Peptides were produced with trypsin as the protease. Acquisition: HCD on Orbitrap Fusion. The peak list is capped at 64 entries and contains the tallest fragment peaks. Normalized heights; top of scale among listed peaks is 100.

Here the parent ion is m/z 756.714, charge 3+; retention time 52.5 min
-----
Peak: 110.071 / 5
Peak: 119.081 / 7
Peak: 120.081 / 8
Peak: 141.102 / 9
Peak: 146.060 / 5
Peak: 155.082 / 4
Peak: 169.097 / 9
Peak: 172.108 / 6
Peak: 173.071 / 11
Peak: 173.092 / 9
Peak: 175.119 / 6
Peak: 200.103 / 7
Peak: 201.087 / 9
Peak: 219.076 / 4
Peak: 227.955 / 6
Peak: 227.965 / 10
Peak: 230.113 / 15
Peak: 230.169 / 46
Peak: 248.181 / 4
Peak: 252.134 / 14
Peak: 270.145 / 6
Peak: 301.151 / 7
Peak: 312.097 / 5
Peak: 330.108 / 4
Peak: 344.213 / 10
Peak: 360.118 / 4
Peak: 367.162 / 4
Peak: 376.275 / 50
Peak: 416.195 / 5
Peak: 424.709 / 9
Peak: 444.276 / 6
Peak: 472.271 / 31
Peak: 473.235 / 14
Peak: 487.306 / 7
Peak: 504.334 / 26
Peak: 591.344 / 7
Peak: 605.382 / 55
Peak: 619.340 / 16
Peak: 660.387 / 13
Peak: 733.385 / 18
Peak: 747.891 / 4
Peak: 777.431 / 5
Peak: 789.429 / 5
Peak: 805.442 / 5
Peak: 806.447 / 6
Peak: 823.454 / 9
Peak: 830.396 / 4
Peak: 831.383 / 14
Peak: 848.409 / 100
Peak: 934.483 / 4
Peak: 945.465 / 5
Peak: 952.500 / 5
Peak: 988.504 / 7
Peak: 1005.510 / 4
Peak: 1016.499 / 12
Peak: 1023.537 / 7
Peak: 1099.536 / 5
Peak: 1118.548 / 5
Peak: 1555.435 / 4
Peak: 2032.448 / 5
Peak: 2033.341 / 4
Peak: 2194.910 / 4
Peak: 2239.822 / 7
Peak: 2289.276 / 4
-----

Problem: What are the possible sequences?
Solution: [TMT6plex]-NQFNDPATQAEW[Dioxidation]TQK[TMT6plex] [fairly high, 90%]

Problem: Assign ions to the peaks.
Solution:
120.081  immonium F
141.102  int. PA-CO
155.082  int. AT-H2O
169.097  int. PA
172.108  int. QA-CO
173.092  int. AT
200.103  int. QA
201.087  int. AE
230.113  int. TQ
230.169  cleaved tag
252.134  int. PAT-H2O
270.145  int. PAT
301.151  int. ATQ
344.213  b1
376.275  y1
444.276  a2
472.271  b2
487.306  y2-NH3
504.334  y2
591.344  a3
605.382  y3
619.340  b3
733.385  b4
805.442  y4-H2O
823.454  y4
830.396  b5-H2O
831.383  b5-NH3
848.409  b5
934.483  y5-H2O
945.465  b6
952.500  y5
988.504  a7
1016.499  b7
1023.537  y6
1099.536  b8-H2O

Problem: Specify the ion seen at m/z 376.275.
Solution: That's y1 at m/z 376.275, in other words the last residue (K), charge 1+.

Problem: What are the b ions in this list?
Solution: b1, b2, b3, b4, b5, b6 and b7.

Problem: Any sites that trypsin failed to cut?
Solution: Zero.

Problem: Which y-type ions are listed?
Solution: y1, y2, y3, y4, y5 and y6.